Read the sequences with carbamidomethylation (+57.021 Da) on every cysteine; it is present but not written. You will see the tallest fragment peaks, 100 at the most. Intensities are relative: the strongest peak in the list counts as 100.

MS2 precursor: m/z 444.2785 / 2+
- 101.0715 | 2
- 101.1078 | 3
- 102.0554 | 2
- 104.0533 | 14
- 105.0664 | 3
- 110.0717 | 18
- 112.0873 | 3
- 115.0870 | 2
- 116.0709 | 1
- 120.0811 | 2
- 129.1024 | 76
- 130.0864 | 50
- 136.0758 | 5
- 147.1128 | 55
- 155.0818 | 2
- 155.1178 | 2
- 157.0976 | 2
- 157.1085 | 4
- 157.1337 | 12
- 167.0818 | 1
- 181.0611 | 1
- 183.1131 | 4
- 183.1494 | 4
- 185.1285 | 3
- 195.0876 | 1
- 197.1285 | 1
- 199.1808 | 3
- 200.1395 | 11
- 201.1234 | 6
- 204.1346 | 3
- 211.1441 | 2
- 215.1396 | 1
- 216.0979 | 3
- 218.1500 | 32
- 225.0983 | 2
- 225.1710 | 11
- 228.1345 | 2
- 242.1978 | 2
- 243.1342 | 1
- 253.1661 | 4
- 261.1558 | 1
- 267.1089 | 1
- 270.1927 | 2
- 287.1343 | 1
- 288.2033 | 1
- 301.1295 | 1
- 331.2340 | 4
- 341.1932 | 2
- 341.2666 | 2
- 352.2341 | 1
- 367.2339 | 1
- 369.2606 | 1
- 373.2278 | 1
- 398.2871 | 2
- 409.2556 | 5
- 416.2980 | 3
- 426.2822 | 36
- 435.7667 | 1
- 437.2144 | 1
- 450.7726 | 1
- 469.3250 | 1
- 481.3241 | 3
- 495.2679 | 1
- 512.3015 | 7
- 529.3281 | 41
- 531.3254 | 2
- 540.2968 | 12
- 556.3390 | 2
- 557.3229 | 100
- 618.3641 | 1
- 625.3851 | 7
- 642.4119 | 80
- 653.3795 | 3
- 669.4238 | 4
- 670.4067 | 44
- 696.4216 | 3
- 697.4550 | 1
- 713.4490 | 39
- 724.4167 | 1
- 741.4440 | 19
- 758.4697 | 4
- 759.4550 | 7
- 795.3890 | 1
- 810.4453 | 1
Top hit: RIVGMIAK (high, 99%)
Mods: none
Chemical formula: C39H74N12O9S
Bond coverage: 6 of 7
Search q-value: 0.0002
Source protein: AP-3 complex subunit beta-1 (Ap3b1, Q9Z1T1)
Protein's organism: Mus musculus
Measured neutral mass: 886.542 Da
Order not shown by the fragments: R1-I2
Peak labels: y1 at 147.1128, y2 at 218.1500, y3 at 331.2340, y6 at 618.3641, b2 at 270.1927, b3 at 369.2606, b4 at 426.2822, b5 at 557.3229, b6 at 670.4067, b7 at 741.4440, y1-H2O at 129.1024, y1-NH3 at 130.0864, y2-H2O at 200.1395, y2-NH3 at 201.1234, b2-NH3 at 253.1661, b3-NH3 at 352.2341, b4-NH3 at 409.2556, b5-NH3 at 540.2968, b6-NH3 at 653.3795, b7-NH3 at 724.4167, a2 at 242.1978, a3 at 341.2666, a4 at 398.2871, a5 at 529.3281, a6 at 642.4119, a7 at 713.4490, p-NH3++ at 435.7667, internal VG at 157.0976, internal IA-CO at 157.1337, internal IA at 185.1285, imm K at 101.1078, imm M at 104.0533, imm R-NH3 at 112.0873

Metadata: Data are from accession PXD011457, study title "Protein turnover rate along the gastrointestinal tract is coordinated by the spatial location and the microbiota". Species sampled: Mus musculus. The sample: fraction: SAX fraction pH 11. Digested with trypsin. Fragment ions were generated by HCD.